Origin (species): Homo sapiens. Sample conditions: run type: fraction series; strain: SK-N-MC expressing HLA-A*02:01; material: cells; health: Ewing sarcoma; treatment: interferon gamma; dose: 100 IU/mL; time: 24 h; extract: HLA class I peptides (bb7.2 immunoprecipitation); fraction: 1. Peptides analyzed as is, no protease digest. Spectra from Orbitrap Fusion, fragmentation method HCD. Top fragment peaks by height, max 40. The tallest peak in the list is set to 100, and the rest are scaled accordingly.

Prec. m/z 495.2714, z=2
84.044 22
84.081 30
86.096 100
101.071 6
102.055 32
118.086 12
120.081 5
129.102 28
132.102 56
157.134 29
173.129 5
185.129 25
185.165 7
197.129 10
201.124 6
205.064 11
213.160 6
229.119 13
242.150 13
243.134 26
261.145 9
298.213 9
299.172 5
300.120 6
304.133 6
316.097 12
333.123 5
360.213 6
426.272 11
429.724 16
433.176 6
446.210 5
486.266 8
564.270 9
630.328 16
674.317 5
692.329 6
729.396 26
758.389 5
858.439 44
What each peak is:
| m/z | ion |
|---|---|
| 132.102 | y1 +L |
| 261.145 | y2 +E |
| 360.213 | y3 +V |
| 564.270 | y5 +GM(ox) |
| 692.329 | y6 +Q |
| 185.129 | b2 +AL |
| 298.213 | b3 +L |
| 426.272 | b4 +Q |
| 630.328 | b6 +GM(ox) |
| 729.396 | b7 +V |
| 858.439 | b8 +E |
| 243.134 | y2-H2O |
| 674.317 | y6-H2O |
| 157.134 | a2 |
| 486.266 | precursor-H2O^2 |
| 201.124 | internal VE-CO |
| 205.064 | internal GM(ox) |
| 229.119 | internal VE |
| 242.150 | internal LQ |
| 299.172 | internal LQG |
| 304.133 | internal GM(ox)V |
| 333.123 | internal QGM(ox) |
| 433.176 | internal GM(ox)VE |
| 446.210 | internal LQGM(ox) |
| 84.044 | immonium E-H2O |
| 86.096 | immonium L/I |
| 101.071 | immonium Q |
| 102.055 | immonium E |
Candidates:
1. ALLQGM(ox)VEL - 99%
Modifications: oxidation on M6
Formula: C43H76N10O14S
Monoisotopic mass: 988.5263 Da
Mass error: +1.9 ppm
Protein match: Nesprin-2 (SYNE2, Q8WXH0)
Position in protein: 4742-4750